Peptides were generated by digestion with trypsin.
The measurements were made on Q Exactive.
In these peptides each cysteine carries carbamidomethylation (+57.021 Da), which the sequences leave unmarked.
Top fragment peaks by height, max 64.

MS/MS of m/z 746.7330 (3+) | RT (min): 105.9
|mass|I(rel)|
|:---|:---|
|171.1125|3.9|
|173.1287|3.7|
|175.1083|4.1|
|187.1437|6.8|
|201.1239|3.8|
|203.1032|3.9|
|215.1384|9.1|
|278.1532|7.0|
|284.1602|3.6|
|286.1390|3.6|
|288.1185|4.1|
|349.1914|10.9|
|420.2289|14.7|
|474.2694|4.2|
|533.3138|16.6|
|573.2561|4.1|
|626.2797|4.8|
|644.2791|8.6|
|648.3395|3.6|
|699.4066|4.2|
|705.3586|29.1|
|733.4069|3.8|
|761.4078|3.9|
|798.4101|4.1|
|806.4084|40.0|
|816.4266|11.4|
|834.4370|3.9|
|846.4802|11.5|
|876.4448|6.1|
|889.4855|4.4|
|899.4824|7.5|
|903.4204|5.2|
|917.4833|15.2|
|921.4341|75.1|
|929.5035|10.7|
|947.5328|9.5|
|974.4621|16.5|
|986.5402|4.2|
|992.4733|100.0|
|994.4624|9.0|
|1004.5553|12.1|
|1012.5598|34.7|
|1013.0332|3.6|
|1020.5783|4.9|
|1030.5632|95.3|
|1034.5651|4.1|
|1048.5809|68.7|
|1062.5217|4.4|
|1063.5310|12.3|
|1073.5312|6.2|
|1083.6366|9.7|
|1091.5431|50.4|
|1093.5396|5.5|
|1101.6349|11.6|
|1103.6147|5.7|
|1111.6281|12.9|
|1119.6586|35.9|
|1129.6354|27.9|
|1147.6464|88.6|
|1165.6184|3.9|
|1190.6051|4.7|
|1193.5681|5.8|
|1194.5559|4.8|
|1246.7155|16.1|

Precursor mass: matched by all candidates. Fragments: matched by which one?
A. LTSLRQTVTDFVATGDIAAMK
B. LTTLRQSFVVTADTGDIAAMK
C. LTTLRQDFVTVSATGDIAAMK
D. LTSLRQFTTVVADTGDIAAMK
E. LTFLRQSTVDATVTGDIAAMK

Answer: D
Ion matches (b and y): 9 for A, 14 for B, 9 for C, 18 for D and 11 for E.

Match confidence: very strong
Peaks accounted for:
278.15 → y2
349.19 → y3
420.23 → y4
533.31 → y5
648.34 → y6
705.36 → y7
806.41 → y8
921.43 → y9
992.47 → y10
1091.54 → y11
1190.61 → y12
215.14 → b2
846.48 → b7
947.53 → b8
474.27 → b8^2
1048.58 → b9
1147.65 → b10
1246.72 → b11
903.42 → y9-H2O
974.46 → y10-H2O
1073.53 → y11-H2O
284.16 → b3-H2O
1030.56 → b9-H2O
1129.64 → b10-H2O
187.14 → a2
1020.58 → a9
1119.66 → a10
171.11 → VA internal
173.13 → SL-CO internal
175.11 → TT-CO internal
201.12 → SL internal
203.10 → TT internal
286.14 → VAD internal
288.12 → ADT internal